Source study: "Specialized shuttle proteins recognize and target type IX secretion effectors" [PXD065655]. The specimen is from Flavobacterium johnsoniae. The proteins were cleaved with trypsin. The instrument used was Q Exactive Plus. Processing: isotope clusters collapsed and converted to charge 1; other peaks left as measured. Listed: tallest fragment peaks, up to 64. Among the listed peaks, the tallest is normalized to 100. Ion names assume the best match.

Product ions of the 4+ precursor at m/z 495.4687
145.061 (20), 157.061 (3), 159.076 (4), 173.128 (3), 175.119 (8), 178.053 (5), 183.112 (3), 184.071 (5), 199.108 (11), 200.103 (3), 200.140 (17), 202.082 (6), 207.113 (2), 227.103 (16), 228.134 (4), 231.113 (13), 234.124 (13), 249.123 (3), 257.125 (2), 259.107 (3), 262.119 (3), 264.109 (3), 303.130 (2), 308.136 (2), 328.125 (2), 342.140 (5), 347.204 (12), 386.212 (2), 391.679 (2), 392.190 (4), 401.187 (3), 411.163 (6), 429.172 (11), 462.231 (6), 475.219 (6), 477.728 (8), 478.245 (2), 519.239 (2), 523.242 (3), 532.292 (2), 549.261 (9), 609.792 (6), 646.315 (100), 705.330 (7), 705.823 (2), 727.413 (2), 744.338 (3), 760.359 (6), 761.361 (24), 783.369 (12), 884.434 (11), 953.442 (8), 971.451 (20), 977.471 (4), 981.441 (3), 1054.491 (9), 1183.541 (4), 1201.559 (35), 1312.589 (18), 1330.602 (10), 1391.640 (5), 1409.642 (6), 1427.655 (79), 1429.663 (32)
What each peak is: 145.061 (b2) | 175.119 (y1) | 184.071 (b3-H2O) | 202.082 (b3) | 303.130 (internal GSGT) | 328.125 (b5-H2O) | 347.204 (y3) | 392.190 (y7²⁺) | 429.172 (b6-H2O) | 462.231 (y4) | 549.261 (y5) | 646.315 (y6) | 783.369 (y7) | 953.442 (y9-H2O) | 971.451 (y9)
Candidates, best first:
#1 SGGSGTPE[+57.0215]FMSTHPSDATR [tentative, 50%]
#2 SGGSGTPEFM[+57.0215]STHPSDATR [doubtful, 30%]
#3 [+57.0215]-SGGSGTPEFMSTHPSDATR [doubtful, 5%]
Localization is not certain.
From protein: Peptidase family M48 (SAMN05444388_115108, A0A1M5V2M0); Taxon: Flavobacterium johnsoniae; Observed mass: 1977.846 Da